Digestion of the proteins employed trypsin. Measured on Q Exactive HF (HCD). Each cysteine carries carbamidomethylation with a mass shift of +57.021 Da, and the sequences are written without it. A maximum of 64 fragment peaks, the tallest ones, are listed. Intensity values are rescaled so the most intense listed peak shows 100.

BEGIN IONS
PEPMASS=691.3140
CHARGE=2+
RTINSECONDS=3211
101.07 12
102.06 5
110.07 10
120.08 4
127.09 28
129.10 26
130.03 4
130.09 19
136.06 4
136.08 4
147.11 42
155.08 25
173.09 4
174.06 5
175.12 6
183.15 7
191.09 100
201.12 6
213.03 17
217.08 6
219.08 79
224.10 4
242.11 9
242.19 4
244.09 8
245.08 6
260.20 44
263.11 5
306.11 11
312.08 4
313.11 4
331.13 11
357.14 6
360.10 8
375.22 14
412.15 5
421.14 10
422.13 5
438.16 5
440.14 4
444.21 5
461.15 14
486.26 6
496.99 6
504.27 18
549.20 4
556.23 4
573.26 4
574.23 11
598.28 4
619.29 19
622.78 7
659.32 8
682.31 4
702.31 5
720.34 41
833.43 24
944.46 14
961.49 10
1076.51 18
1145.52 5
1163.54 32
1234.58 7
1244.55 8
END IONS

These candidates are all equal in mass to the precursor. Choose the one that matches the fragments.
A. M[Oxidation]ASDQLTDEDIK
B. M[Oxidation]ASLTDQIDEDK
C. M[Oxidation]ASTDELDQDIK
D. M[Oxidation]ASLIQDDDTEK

A, sequence M[Oxidation]ASDQLTDEDIK. Looking at matched b and y ions, we get 15 for A, 7 for B, 8 for C and 6 for D.

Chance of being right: 99%
Annotated peaks:
- immonium Q, 101.07
- immonium E, 102.06
- y1-H2O, 129.10
- y1-NH3, 130.09
- y1, 147.11
- b2-CH4SO, 155.08
- a2, 191.09
- internal-TD, 217.08
- b2, 219.08
- b3-CH4SO, 242.11
- y2-H2O, 242.19
- internal-DQ, 244.09
- internal-DE, 245.08
- y2, 260.20
- b3, 306.11
- internal-SDQ-H2O, 313.11
- internal-SDQ, 331.13
- internal-DED, 360.10
- y3, 375.22
- b4, 421.14
- internal-SDQL, 444.21
- internal-TDED, 461.15
- y4-H2O, 486.26
- y4, 504.27
- b5, 549.20
- b6-CH4SO, 598.28
- y5, 619.29
- precursor-CH4SO++, 659.32
- precursor-H2O++, 682.31
- y6, 720.34
- y7, 833.43
- y8-NH3, 944.46
- y8, 961.49
- y9, 1076.51
- y10, 1163.54
- y11, 1234.58